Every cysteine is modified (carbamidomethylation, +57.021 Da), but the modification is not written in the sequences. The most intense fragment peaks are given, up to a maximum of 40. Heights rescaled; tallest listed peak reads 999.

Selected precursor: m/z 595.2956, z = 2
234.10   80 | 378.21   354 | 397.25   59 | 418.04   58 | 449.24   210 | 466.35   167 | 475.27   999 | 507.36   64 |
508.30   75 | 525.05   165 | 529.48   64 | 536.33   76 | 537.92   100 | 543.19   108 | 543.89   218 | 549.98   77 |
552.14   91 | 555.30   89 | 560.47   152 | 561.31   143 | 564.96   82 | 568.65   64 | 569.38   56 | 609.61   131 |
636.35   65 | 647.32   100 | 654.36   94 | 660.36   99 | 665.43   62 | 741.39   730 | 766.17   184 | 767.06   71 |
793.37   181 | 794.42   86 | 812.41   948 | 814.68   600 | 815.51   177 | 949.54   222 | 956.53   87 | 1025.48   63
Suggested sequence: (+27.99)-LVHASEQYSK
Probability correct: 0.90
Competing matches: nothing close
Chemical formula: C52H80N14O18 | Theoretical neutral mass: 1188.5775 Da | Precursor mass error: -0.7 ppm | Share of listed intensity explained: 63% | Bond coverage: 8 of 9 | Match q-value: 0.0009 | Taxon: Rattus norvegicus
Assigned peaks: y2 = 234.10, b3 = 378.21, y3 = 397.25, b4 = 449.24, y8-H2O^2 = 466.35, y8^2 = 475.27, y4-H2O = 507.36, y9^2 = 525.05, b5 = 536.33, y5-H2O = 636.35, b6-H2O = 647.32, y5 = 654.36, b6 = 665.43, y6 = 741.39, b7 = 793.37, y7 = 812.41, y8 = 949.54, b8 = 956.53, b9-H2O = 1025.48

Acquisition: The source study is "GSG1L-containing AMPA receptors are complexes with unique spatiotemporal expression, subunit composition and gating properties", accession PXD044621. Source species: Rattus norvegicus. Sample details: material: brain membranes; extract: affinity purified protein complexes, in-gel tryptic digest. Cleaved with trypsin. Measurements were performed with LTQ Orbitrap Elite as the instrument. The fragment scans are low resolution (about ±0.5 m/z).